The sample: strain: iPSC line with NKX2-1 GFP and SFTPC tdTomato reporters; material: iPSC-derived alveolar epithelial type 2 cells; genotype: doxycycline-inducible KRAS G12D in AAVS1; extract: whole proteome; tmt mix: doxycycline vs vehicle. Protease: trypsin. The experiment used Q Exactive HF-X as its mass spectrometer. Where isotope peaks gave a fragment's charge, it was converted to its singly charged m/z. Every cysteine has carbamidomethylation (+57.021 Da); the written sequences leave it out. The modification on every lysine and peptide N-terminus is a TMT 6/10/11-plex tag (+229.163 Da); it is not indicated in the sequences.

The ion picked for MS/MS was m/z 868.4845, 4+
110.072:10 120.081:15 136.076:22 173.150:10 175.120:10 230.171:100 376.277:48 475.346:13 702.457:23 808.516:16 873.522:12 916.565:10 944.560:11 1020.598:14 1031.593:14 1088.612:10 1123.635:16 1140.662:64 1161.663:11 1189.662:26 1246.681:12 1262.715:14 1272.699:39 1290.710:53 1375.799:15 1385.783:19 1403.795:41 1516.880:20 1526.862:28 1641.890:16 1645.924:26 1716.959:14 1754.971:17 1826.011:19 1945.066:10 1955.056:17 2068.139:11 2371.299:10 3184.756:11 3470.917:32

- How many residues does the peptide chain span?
  26 amino acid residues.

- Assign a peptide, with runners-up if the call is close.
  KDGNASGTTLLEALDCILPPTRPTDK
Match probability: 99%

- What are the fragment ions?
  {"230.171": "whole tag", "376.277": "y1", "702.457": "b2", "873.522": "b4", "916.565": "a5", "944.560": "b5", "1031.593": "b6", "1088.612": "b7", "1123.635": "y8-NH3", "1140.662": "y8", "1161.663": "a8", "1189.662": "b8", "1262.715": "a9", "1272.699": "b9-H2O", "1290.710": "b9", "1375.799": "a10", "1385.783": "b10-H2O", "1403.795": "b10", "1516.880": "b11", "1526.862": "y11", "1641.890": "y12", "1645.924": "b12", "1716.959": "b13", "1754.971": "y13", "1826.011": "y14", "1945.066": "b15", "1955.056": "y15", "2068.139": "y16", "3470.917": "prec"}

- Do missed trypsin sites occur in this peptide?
  1, located after K1.

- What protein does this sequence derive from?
  Elongation factor 1-alpha 1 (EEF1A1, P68104), residues 219 to 244; number of other genes with the same peptide: 1.